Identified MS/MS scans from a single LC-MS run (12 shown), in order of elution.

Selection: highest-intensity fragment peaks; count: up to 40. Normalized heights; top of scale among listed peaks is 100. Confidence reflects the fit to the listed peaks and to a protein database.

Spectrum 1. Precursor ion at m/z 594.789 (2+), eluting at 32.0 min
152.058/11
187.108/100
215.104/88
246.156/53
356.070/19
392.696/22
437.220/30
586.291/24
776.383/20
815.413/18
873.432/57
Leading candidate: DVTPEADKDKA [0.90]
Molecular formula: C49H81N13O21
Explained intensity: 67%
Identified fragments:
152.058/11 ?
187.108/100 a2
215.104/88 b2
246.156/53 ?
356.070/19 ?
392.696/22 ?
437.220/30 y8(2+)
586.291/24 ?
776.383/20 y7
815.413/18 ?
873.432/57 y8

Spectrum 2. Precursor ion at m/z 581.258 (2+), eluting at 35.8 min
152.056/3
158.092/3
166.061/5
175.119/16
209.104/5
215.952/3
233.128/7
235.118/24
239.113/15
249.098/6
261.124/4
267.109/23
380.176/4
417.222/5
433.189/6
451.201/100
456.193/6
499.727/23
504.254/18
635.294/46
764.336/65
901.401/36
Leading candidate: YPHEMSGGQR [0.99]
Molecular formula: C48H72N16O16S
Explained intensity: 94%
Identified fragments:
152.056/3 ?
158.092/3 y1-17
166.061/5 ?
175.119/16 y1
209.104/5 ?
215.952/3 ?
233.128/7 a2
235.118/24 internal-PH
239.113/15 internal-HE-28
249.098/6 internal-HE-18
261.124/4 b2
267.109/23 internal-HE
380.176/4 b3-18
417.222/5 y4
433.189/6 ?
451.201/100 y8(2+)
456.193/6 ?
499.727/23 y9(2+)
504.254/18 y5
635.294/46 y6
764.336/65 y7
901.401/36 y8

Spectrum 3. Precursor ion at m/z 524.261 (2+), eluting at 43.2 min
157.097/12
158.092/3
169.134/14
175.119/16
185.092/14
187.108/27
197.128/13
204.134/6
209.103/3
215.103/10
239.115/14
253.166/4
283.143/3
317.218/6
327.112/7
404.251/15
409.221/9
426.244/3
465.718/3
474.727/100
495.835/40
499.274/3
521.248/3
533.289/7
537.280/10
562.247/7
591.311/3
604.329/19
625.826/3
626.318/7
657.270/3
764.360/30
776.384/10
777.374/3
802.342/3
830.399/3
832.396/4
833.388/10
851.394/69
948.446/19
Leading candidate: VPSC[+57.0215]AESGLK [0.99]
Molecular formula: C43H74N12O16S
Explained intensity: 62%
Identified fragments:
157.097/12 internal-PS-28
158.092/3 ?
169.134/14 a2
175.119/16 ?
185.092/14 internal-PS
187.108/27 ?
197.128/13 b2
204.134/6 ?
209.103/3 ?
215.103/10 ?
239.115/14 ?
253.166/4 ?
283.143/3 ?
317.218/6 y3
327.112/7 ?
404.251/15 y4
409.221/9 ?
426.244/3 ?
465.718/3 y9-18(2+)
474.727/100 y9(2+)
495.835/40 ?
499.274/3 ?
521.248/3 ?
533.289/7 y5
537.280/10 ?
562.247/7 ?
591.311/3 ?
604.329/19 y6
625.826/3 ?
626.318/7 ?
657.270/3 ?
764.360/30 y7
776.384/10 ?
777.374/3 ?
802.342/3 ?
830.399/3 ?
832.396/4 ?
833.388/10 y8-18
851.394/69 y8
948.446/19 y9

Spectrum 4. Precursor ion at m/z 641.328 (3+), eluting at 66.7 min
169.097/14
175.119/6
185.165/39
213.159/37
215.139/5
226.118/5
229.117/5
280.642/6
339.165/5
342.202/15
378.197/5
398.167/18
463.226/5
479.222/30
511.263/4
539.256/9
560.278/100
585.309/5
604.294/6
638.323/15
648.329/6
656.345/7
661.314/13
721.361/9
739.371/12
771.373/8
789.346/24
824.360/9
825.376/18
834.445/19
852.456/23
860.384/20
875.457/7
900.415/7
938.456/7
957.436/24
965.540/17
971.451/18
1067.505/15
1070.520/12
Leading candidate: TGATAHVTLIPAGGDPGSGSR [0.99]
Molecular formula: C80H132N26O29
Explained intensity: 62%
Identified fragments:
169.097/14 internal-PA
175.119/6 y1
185.165/39 ?
213.159/37 ?
215.139/5 internal-TL
226.118/5 internal-PAG
229.117/5 ?
280.642/6 y6(2+)
339.165/5 ?
342.202/15 ?
378.197/5 ?
398.167/18 internal-PAGGD
463.226/5 y5
479.222/30 y11(2+)
511.263/4 a6
539.256/9 b6
560.278/100 y6
585.309/5 ?
604.294/6 ?
638.323/15 b7
648.329/6 ?
656.345/7 ?
661.314/13 ?
721.361/9 b8-18
739.371/12 b8
771.373/8 ?
789.346/24 y9
824.360/9 ?
825.376/18 ?
834.445/19 b9-18
852.456/23 b9
860.384/20 y10
875.457/7 ?
900.415/7 ?
938.456/7 ?
957.436/24 y11
965.540/17 b10
971.451/18 ?
1067.505/15 ?
1070.520/12 y12
Probably mixed in: IVEIYGPESSGK [z=2] - b2 213.16, b3 342.20, y4 378.20, y6 604.29, y7 661.31

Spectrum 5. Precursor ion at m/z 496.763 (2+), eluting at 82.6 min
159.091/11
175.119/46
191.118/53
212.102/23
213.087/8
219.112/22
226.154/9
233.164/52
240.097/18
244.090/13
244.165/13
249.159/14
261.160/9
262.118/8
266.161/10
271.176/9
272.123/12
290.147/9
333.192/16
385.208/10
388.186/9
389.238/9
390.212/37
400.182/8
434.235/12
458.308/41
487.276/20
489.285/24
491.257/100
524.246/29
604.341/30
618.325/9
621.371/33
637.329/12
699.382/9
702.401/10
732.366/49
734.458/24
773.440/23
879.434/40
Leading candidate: IFNEVGWK [0.99]
Molecular formula: C48H69N11O12
Explained intensity: 29%
Identified fragments:
159.091/11 imm(W)
175.119/46 ?
191.118/53 ?
212.102/23 ?
213.087/8 ?
219.112/22 ?
226.154/9 ?
233.164/52 a2
240.097/18 ?
244.090/13 ?
244.165/13 ?
249.159/14 ?
261.160/9 b2
262.118/8 ?
266.161/10 ?
271.176/9 ?
272.123/12 ?
290.147/9 ?
333.192/16 y2
385.208/10 ?
388.186/9 ?
389.238/9 ?
390.212/37 y3
400.182/8 internal-NEVG
434.235/12 ?
458.308/41 ?
487.276/20 ?
489.285/24 y4
491.257/100 ?
524.246/29 ?
604.341/30 ?
618.325/9 y5
621.371/33 ?
637.329/12 ?
699.382/9 ?
702.401/10 ?
732.366/49 y6
734.458/24 ?
773.440/23 ?
879.434/40 y7

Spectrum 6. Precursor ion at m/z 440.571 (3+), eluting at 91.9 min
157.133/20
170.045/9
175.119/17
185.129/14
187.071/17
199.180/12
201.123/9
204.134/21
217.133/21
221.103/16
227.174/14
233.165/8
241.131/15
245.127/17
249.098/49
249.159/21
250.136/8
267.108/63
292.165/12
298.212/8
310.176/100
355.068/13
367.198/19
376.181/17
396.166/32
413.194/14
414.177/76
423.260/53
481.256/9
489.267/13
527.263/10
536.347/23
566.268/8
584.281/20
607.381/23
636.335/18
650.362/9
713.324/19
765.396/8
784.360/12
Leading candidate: EHFIGEALIYK [0.99]
Molecular formula: C63H94N14O17
Explained intensity: 68%
Identified fragments:
157.133/20 internal-AL-28
170.045/9 ?
175.119/17 ?
185.129/14 internal-AL
187.071/17 internal-GE
199.180/12 internal-LI-28
201.123/9 ?
204.134/21 ?
217.133/21 ?
221.103/16 ?
227.174/14 internal-LI
233.165/8 ?
241.131/15 ?
245.127/17 ?
249.098/49 b2-18
249.159/21 ?
250.136/8 ?
267.108/63 b2
292.165/12 y2-18
298.212/8 internal-ALI
310.176/100 y2
355.068/13 ?
367.198/19 ?
376.181/17 ?
396.166/32 b3-18
413.194/14 ?
414.177/76 b3
423.260/53 y3
481.256/9 ?
489.267/13 ?
527.263/10 b4
536.347/23 y4
566.268/8 b5-18
584.281/20 b5
607.381/23 y5
636.335/18 ?
650.362/9 ?
713.324/19 b6
765.396/8 ?
784.360/12 b7

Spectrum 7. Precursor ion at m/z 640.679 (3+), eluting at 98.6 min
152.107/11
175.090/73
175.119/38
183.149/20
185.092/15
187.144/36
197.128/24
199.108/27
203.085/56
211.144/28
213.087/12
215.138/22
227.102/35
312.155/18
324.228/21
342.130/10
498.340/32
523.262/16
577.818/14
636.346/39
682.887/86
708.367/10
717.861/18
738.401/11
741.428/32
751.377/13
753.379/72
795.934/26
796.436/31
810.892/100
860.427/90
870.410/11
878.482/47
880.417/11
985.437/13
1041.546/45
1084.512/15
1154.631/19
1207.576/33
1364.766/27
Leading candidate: LTDPEPLLYHNEPLLR [0.99]
Molecular formula: C88H138N22O26
Explained intensity: 43%
Identified fragments:
152.107/11 ?
175.090/73 ?
175.119/38 y1
183.149/20 ?
185.092/15 ?
187.144/36 a2
197.128/24 b2-18
199.108/27 ?
203.085/56 ?
211.144/28 ?
213.087/12 ?
215.138/22 b2
227.102/35 ?
312.155/18 b3-18
324.228/21 internal-PLL
342.130/10 internal-DPE
498.340/32 y4
523.262/16 ?
577.818/14 y9(2+)
636.346/39 ?
682.887/86 y11(2+)
708.367/10 ?
717.861/18 ?
738.401/11 y12-18(2+)
741.428/32 y6
751.377/13 ?
753.379/72 ?
795.934/26 y13(2+)
796.436/31 y13(2+) iso1
810.892/100 ?
860.427/90 ?
870.410/11 ?
878.482/47 y7
880.417/11 ?
985.437/13 ?
1041.546/45 y8
1084.512/15 ?
1154.631/19 y9
1207.576/33 ?
1364.766/27 y11

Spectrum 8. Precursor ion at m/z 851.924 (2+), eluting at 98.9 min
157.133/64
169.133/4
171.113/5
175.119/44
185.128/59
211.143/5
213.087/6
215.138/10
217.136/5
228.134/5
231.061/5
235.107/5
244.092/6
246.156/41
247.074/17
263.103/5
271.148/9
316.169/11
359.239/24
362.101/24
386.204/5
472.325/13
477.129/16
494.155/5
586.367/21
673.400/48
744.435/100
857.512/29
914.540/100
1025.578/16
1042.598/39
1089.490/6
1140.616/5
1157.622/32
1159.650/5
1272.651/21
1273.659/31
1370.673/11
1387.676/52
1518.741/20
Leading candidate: ALMDDDQGLASNLIAR [0.99]
Molecular formula: C70H119N21O26S
Explained intensity: 89%
Identified fragments:
157.133/64 a2
169.133/4 ?
171.113/5 internal-GL
175.119/44 y1
185.128/59 b2
211.143/5 ?
213.087/6 ?
215.138/10 ?
217.136/5 ?
228.134/5 internal-NL
231.061/5 internal-DD
235.107/5 ?
244.092/6 internal-DQ
246.156/41 y2
247.074/17 internal-MD
263.103/5 ?
271.148/9 ?
316.169/11 b3
359.239/24 y3
362.101/24 internal-MDD
386.204/5 internal-LASN
472.325/13 y4
477.129/16 internal-MDDD
494.155/5 ?
586.367/21 y5
673.400/48 y6
744.435/100 y7
857.512/29 y8
914.540/100 y9
1025.578/16 y10-17
1042.598/39 y10
1089.490/6 ?
1140.616/5 ?
1157.622/32 y11
1159.650/5 ?
1272.651/21 y12
1273.659/31 y12 iso1
1370.673/11 ?
1387.676/52 y13
1518.741/20 ?

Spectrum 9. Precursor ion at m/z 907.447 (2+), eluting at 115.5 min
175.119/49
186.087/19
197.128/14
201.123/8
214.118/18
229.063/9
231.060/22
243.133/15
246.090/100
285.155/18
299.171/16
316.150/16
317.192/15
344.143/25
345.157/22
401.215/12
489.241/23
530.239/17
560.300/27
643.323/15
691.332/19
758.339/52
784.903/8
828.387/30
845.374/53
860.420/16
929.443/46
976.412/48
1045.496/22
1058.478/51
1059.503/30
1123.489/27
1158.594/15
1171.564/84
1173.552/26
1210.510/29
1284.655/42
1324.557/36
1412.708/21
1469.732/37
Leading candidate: MNVGQILETHMGWAAR [0.99]
Molecular formula: C78H124N24O22S2
Explained intensity: 59%
Identified fragments:
175.119/49 y1
186.087/19 internal-GQ
197.128/14 ?
201.123/8 ?
214.118/18 internal-NV
229.063/9 b2-17
231.060/22 ?
243.133/15 internal-LE
246.090/100 b2
285.155/18 internal-VGQ
299.171/16 internal-GQI
316.150/16 ?
317.192/15 y3
344.143/25 ?
345.157/22 b3
401.215/12 ?
489.241/23 ?
530.239/17 b5
560.300/27 y5
643.323/15 b6
691.332/19 y6
758.339/52 ?
784.903/8 y14(2+)
828.387/30 y7
845.374/53 ?
860.420/16 ?
929.443/46 y8
976.412/48 ?
1045.496/22 ?
1058.478/51 y9
1059.503/30 ?
1123.489/27 ?
1158.594/15 ?
1171.564/84 y10
1173.552/26 ?
1210.510/29 ?
1284.655/42 y11
1324.557/36 ?
1412.708/21 y12
1469.732/37 y13

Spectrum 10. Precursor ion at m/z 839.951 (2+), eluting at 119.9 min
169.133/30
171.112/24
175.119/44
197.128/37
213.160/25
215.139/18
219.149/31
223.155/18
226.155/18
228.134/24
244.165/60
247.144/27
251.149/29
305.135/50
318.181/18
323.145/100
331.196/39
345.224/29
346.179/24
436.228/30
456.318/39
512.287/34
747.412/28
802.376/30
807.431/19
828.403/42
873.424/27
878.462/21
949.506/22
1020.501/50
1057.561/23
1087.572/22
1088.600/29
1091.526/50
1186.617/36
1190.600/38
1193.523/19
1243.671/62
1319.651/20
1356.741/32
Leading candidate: NAHLGVDAVINMLSPK [0.90]
Molecular formula: C73H123N21O22S
Explained intensity: 33%
Identified fragments:
169.133/30 ?
171.112/24 ?
175.119/44 ?
197.128/37 ?
213.160/25 ?
215.139/18 ?
219.149/31 ?
223.155/18 ?
226.155/18 y2-18
228.134/24 ?
244.165/60 y2
247.144/27 ?
251.149/29 ?
305.135/50 b3-18
318.181/18 ?
323.145/100 b3
331.196/39 y3
345.224/29 ?
346.179/24 ?
436.228/30 b4
456.318/39 ?
512.287/34 ?
747.412/28 y14(2+)
802.376/30 ?
807.431/19 ?
828.403/42 ?
873.424/27 ?
878.462/21 ?
949.506/22 ?
1020.501/50 ?
1057.561/23 ?
1087.572/22 y10
1088.600/29 ?
1091.526/50 ?
1186.617/36 ?
1190.600/38 ?
1193.523/19 ?
1243.671/62 y12
1319.651/20 ?
1356.741/32 y13

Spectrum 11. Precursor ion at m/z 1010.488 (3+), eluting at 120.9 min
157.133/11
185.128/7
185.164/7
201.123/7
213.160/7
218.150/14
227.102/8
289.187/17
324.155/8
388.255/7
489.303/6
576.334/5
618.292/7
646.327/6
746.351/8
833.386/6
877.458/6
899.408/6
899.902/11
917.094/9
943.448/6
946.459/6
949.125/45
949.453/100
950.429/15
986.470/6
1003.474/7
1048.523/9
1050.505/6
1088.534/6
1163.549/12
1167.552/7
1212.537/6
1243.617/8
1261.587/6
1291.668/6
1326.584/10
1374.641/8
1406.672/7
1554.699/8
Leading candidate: ALPPEFFQSLGYC[+57.0215]LDKDGNETASTVAAK [0.99]
Molecular formula: C134H205N33O45S
Explained intensity: 38%
Identified fragments:
157.133/11 a2
185.128/7 b2
185.164/7 ?
201.123/7 y2-17
213.160/7 ?
218.150/14 y2
227.102/8 ?
289.187/17 y3
324.155/8 internal-PPE
388.255/7 y4
489.303/6 y5
576.334/5 y6
618.292/7 internal-PPEFF
646.327/6 y13(2+)
746.351/8 internal-PPEFFQ
833.386/6 ?
877.458/6 y9
899.408/6 ?
899.902/11 ?
917.094/9 ?
943.448/6 ?
946.459/6 ?
949.125/45 ?
949.453/100 ?
950.429/15 y18(2+)
986.470/6 ?
1003.474/7 ?
1048.523/9 y11
1050.505/6 y20(2+)
1088.534/6 ?
1163.549/12 y12
1167.552/7 ?
1212.537/6 ?
1243.617/8 ?
1261.587/6 y23(2+)
1291.668/6 ?
1326.584/10 ?
1374.641/8 y25(2+)
1406.672/7 y14
1554.699/8 ?

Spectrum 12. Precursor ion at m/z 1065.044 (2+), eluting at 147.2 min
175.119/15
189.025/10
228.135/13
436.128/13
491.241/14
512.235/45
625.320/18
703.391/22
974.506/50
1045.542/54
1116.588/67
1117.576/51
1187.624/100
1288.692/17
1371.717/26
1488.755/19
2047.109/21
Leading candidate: GLGLGC[+57.0215]AEALAAAGVDLVMNAR [0.90]
Molecular formula: C89H153N27O29S2
Explained intensity: 65%
Identified fragments:
175.119/15 y1
189.025/10 ?
228.135/13 b3
436.128/13 ?
491.241/14 y4
512.235/45 ?
625.320/18 ?
703.391/22 y6
974.506/50 y9
1045.542/54 y10
1116.588/67 y11
1117.576/51 ?
1187.624/100 y12
1288.692/17 ?
1371.717/26 y14
1488.755/19 ?
2047.109/21 ?

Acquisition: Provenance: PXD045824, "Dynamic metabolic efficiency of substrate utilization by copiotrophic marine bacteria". The study covers Alteromonas macleodii and Ruegeria pomeroyi DSS-3. Sample details: strain: DSS-3; material: cells; medium: acetate. The peptides result from digestion with trypsin. Analysis was carried out on Orbitrap Fusion.